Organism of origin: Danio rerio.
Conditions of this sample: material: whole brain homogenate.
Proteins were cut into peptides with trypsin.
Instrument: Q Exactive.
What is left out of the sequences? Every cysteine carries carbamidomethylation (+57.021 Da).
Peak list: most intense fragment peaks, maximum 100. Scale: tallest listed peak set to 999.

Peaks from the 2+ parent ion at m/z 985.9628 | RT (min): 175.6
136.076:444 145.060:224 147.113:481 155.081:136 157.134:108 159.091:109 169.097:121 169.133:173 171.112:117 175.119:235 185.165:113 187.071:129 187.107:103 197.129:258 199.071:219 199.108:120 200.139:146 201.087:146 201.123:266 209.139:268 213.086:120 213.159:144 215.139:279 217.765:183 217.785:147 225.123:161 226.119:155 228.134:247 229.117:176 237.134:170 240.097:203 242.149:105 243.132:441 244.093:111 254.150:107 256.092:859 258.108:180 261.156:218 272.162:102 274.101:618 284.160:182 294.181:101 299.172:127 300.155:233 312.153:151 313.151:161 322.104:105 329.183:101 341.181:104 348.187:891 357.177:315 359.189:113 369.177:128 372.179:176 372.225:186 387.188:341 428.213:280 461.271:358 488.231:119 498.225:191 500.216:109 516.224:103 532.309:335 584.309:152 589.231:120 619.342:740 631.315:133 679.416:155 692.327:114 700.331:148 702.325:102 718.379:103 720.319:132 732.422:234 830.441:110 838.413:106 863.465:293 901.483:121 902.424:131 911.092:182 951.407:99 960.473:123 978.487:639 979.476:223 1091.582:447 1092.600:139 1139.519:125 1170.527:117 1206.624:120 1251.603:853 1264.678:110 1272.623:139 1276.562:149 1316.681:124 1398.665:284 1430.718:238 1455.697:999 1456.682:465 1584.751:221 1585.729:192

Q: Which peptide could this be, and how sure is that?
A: {"GSELEGFCIDMLSAISNK": 0.99}

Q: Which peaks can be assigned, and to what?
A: 147.11 = y1; 261.16 = y2; 348.19 = y3; 461.27 = y4; 532.31 = y5; 619.34 = y6; 732.42 = y7; 863.47 = y8; 978.49 = y9; 1091.58 = y10; 1251.60 = y11; 1398.67 = y12; 1455.70 = y13; 1584.75 = y14; 145.06 = b2; 274.10 = b3; 387.19 = b4; 516.22 = b5; 720.32 = b7; 960.47 = y9-H2O; 256.09 = b3-H2O; 369.18 = b4-H2O; 498.23 = b5-H2O; 359.19 = a4; 488.23 = a5; 692.33 = a7; 187.07 = internal EG; 201.12 = internal LS; 215.14 = internal EL-CO; 225.12 = internal EL-H2O; 229.12 = internal ID; 243.13 = internal EL; 254.15 = internal LSA-H2O; 272.16 = internal LSA; 300.16 = internal LEG; 372.18 = internal ELE